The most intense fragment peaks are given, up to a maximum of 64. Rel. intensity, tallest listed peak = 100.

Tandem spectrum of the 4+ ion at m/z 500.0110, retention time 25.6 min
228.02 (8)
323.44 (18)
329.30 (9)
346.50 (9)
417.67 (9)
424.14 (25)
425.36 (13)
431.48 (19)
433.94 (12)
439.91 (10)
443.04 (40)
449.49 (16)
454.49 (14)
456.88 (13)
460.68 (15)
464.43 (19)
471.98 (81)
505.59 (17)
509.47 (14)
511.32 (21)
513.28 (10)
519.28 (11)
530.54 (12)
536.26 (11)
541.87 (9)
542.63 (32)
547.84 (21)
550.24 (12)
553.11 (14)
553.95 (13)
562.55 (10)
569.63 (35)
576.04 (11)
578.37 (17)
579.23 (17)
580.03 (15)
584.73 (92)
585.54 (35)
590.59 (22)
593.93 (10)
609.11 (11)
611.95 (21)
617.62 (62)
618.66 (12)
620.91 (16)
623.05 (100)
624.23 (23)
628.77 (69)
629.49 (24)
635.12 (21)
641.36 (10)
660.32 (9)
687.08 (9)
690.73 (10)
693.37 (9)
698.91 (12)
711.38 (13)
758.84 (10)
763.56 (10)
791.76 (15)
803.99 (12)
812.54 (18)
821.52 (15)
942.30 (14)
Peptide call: IDKDKETPKPEFNNH(cam)K [80%]
Precursor neutral mass: 1996.015 Da
Explained peaks: y9²⁺ = 584.73; y7²⁺ or b4 = 471.98; y15³⁺ = 628.77; b15³⁺ = 617.62; y4 = 569.63; y10²⁺ = 635.12; b8²⁺ = 464.43; b6-H2O = 711.38; b11²⁺ = 641.36; a3 = 329.30

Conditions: Sampled organism(s): Mus musculus. Protease for the digest: trypsin. Acquisition: CID on LTQ Orbitrap Discovery. Low-resolution MS/MS; allow 0.5 m/z on fragment masses.